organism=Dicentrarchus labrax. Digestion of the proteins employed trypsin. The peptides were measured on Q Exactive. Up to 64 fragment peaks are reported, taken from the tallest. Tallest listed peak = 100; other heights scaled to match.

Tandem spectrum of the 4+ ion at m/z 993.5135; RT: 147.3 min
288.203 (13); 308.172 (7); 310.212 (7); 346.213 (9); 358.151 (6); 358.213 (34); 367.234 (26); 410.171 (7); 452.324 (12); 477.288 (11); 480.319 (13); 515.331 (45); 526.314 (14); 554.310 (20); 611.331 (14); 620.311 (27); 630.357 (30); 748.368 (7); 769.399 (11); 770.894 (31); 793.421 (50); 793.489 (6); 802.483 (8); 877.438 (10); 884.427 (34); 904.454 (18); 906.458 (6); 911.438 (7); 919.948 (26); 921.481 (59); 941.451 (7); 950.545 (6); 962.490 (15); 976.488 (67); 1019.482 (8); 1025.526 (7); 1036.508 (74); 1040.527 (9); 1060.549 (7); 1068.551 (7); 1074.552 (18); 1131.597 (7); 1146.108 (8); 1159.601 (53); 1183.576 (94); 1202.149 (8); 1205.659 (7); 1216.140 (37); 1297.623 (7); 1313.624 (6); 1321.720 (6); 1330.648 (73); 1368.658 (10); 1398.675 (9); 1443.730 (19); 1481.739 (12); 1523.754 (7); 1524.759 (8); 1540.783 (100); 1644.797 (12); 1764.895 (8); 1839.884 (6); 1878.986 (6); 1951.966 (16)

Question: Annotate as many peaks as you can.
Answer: y_2 at 288.203; int(VAH) at 308.172; int(IPV) at 310.212; b_3 at 346.213; int(YHG) at 358.151; int(PLF) at 358.213; int(GIPV) at 367.234; int(FFD) at 410.171; int(PVLGI) at 480.319; y_4 at 515.331; a_5 at 526.314; b_5 at 554.310; b_6 at 611.331; int(PLFFD) at 620.311; y_5 at 630.357; int(PLFFDQ) at 748.368; b_8 at 769.399; y_12(2+) at 770.894; y_6 at 793.421; b_9 at 884.427; y_7-NH3 at 904.454; b_18-NH3(2+) at 911.438; b_18(2+) at 919.948; y_7 at 921.481; b_10 at 941.451; b_19(2+) at 976.488; y_8-NH3 at 1019.482; y_8 at 1036.508; b_11 at 1040.527; b_21(2+) at 1074.552; b_23(2+) at 1159.601; y_9 at 1183.576; b_24(2+) at 1216.140; b_13 at 1297.623; y_10-NH3 at 1313.624; y_10 at 1330.648; b_14 at 1368.658; y_11 at 1443.730; b_15 at 1481.739; y_12-NH3 at 1523.754; y_12-NH3+i at 1524.759; y_12 at 1540.783; b_16 at 1644.797; b_19 at 1951.966

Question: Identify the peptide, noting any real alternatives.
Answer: VFVAHGGTN[+0.9840]GVQEAIYHGIPVLGIPLFFDQYDNLLR
Match confidence: 98%

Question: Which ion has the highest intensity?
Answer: m/z 1540.783 = y_12; the last 12 residues (PLFFDQYDNLLR), charge 1+.

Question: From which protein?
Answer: UDP-glucuronosyltransferase (ugt5d1, A0A8C4DWD0), residues 372 to 407.

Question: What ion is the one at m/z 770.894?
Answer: It is y_12(2+) at m/z 770.894: the last 12 residues (PLFFDQYDNLLR), charge 2+.

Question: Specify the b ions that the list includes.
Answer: b3, b5, b6, b8, b9, b10, b11, b13, b14, b15, b16, b18, b19, b21, b23 and b24.